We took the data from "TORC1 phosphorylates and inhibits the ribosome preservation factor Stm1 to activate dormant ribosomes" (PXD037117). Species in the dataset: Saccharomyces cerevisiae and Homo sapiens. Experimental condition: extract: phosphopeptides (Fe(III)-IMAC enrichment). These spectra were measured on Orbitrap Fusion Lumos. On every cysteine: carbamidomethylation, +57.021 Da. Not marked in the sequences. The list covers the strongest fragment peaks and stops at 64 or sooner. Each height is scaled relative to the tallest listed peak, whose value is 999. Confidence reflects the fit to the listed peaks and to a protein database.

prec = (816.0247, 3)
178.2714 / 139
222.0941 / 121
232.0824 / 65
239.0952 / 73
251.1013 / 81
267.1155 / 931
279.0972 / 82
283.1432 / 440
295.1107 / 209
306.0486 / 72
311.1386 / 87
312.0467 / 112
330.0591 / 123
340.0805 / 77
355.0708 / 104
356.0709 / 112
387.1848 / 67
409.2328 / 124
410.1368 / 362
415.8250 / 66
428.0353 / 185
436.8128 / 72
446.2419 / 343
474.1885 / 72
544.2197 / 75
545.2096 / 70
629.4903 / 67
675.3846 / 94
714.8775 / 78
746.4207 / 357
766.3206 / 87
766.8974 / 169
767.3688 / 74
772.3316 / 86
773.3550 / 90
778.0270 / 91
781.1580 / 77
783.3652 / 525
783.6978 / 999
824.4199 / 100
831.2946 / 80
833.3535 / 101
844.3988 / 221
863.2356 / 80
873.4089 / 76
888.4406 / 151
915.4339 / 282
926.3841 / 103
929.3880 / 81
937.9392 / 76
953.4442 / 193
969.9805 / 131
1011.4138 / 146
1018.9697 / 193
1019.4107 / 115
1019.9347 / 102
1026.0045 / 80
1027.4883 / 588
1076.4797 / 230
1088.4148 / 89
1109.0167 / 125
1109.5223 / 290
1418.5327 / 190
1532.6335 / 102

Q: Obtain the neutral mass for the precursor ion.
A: 2445.052 Da, found by subtracting 1.00728 from the m/z and multiplying the difference by 3.

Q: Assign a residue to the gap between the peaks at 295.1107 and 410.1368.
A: The residue matching the gap of 115.0261 is aspartate (D), residue mass 115.0269.

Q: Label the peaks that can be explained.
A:
ion	m/z
y4	544.2197
y6	773.3550
y6++	387.1848
y7	844.3988
y8	915.4339
y17++	1018.9697
y18++	1076.4797
y19+++	772.3316
b2	295.1107
b3	410.1368
b6	831.2946
b8	1088.4148
b11	1418.5327
b12++	766.3206
y4-H3PO4	446.2419
y6-H3PO4	675.3846
y7-H3PO4	746.4207
y8-H3PO4++	409.2328
y16-H3PO4++	888.4406
y17-H3PO4++	969.9805
y18-H3PO4++	1027.4883
y19-H3PO4++	1109.0167
a2	267.1155
parent-H3PO4+++	783.3652
int. YD-CO	251.1013
int. YD	279.0972
parent-H3PO4+++ isotope	783.6978
y19-H3PO4++ isotope	1109.5223

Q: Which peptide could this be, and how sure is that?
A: MYDYEEKEESNLAATKS(+79.97)MVK (0.99)